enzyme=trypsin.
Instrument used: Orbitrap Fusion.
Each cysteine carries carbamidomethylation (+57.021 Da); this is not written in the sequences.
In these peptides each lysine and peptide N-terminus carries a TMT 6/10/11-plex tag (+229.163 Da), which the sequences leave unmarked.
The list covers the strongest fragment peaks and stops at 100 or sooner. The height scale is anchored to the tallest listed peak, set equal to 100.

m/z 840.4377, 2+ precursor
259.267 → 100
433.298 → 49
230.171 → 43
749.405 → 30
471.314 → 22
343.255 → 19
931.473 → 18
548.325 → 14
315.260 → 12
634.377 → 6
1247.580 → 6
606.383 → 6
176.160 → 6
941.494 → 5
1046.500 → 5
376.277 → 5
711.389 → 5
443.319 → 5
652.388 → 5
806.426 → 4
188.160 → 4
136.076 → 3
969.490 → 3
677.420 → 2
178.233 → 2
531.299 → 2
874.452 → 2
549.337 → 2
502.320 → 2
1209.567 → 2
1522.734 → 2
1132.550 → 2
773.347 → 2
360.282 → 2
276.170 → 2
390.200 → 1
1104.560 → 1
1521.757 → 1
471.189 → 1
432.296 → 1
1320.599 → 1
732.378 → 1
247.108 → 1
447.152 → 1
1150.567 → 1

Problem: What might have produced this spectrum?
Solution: {"LQYN(+0.98)GYYN(+0.98)GK": "99%"}

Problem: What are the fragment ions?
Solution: 376.277 = y1; 433.298 = y2; 548.325 = y3; 711.389 = y4; 874.452 = y5; 931.473 = y6; 1046.500 = y7; 1209.567 = y8; 343.255 = b1; 471.314 = b2; 634.377 = b3; 749.405 = b4; 806.426 = b5; 969.490 = b6; 1132.550 = b7; 1247.580 = b8; 531.299 = y3-17; 1320.599 = y9-17; 732.378 = b4-17; 315.260 = a1; 443.319 = a2; 606.383 = a3; 941.494 = a6; 1104.560 = a7; 136.076 = imm. Y; 230.171 = cleaved tag

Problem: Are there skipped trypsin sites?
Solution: Count: 0.

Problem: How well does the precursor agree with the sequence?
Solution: That is an error of 0.0 ppm, since the calculated m/z is 840.4377.

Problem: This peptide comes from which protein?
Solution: Spore cortex-lytic enzyme (sleB, P50739), residues 51 to 60.